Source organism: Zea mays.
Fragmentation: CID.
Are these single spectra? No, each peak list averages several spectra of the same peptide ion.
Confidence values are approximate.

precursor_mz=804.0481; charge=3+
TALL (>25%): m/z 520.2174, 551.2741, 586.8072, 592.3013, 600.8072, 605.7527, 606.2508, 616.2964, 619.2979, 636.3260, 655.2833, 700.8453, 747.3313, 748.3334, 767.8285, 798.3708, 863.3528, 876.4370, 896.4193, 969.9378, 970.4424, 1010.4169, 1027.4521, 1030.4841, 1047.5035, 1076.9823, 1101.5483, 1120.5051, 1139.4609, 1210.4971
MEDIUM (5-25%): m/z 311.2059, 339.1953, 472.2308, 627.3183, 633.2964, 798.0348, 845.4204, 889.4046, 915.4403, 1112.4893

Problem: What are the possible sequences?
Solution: GLSVDFKEPQVAEFDDLEEDK
Chance of being right: 99%

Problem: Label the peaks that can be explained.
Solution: 339.1953 = b4-H2O; 472.2308 = b5; 520.2174 = y4; 551.2741 = b10++; 592.3013 = b11-NH3++; 600.8072 = b11++; 605.7527 = y10++; 606.2508 = y10++ 13C; 619.2979 = b6; 627.3183 = b12-H2O++; 633.2964 = y5; 636.3260 = b12++; 655.2833 = y11++; 700.8453 = b13++; 747.3313 = y19+++; 748.3334 = y6; 767.8285 = y13++; 798.0348 = prec-H2O+++; 798.3708 = prec-NH3+++; 863.3528 = y7; 876.4370 = b8; 889.4046 = b16++; 896.4193 = y15++; 969.9378 = y16++; 970.4424 = y16++ 13C; 1010.4169 = y8; 1027.4521 = y17++; 1076.9823 = y18++; 1101.5483 = b10; 1120.5051 = y19++; 1139.4609 = y9; 1210.4971 = y10